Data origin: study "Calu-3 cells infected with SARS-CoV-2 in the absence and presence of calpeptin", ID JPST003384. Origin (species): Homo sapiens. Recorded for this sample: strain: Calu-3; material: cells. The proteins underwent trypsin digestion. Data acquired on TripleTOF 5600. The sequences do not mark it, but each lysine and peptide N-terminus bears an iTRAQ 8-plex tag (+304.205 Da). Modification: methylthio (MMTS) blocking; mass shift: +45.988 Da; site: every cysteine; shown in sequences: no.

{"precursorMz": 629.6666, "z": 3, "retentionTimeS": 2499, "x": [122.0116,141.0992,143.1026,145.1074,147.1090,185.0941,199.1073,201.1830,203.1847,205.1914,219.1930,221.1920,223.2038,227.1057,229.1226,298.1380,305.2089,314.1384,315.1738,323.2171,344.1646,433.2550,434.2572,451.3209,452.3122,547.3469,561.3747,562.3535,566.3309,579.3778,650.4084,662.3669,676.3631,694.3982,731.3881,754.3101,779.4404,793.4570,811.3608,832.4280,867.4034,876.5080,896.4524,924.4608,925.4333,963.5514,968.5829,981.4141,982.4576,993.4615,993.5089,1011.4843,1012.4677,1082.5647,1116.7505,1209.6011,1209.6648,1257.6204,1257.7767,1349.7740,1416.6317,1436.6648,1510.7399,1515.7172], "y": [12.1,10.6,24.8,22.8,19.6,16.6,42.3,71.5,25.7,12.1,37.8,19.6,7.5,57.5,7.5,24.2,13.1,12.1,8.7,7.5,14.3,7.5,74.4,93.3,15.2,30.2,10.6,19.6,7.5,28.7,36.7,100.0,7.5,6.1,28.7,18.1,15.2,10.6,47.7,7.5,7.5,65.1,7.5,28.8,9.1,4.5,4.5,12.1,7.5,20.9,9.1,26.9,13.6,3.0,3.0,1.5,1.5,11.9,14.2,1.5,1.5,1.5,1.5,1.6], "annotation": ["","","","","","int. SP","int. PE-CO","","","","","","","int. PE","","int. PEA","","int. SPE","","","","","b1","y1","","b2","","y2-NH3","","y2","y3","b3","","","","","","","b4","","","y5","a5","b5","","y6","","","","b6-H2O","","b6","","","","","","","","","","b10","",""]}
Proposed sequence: EIDCLSPEAQK (high)
PTMs: only the fixed ones
Calculated monoisotopic mass: 1885.9739 Da
Precursor error: +2.2 ppm
Cleavages seen: 9 of 10
From protein: Leucine-rich repeat flightless-interacting protein 1 (LRRFIP1, Q32MZ4)
Residues: 11-21
Organism: Homo sapiens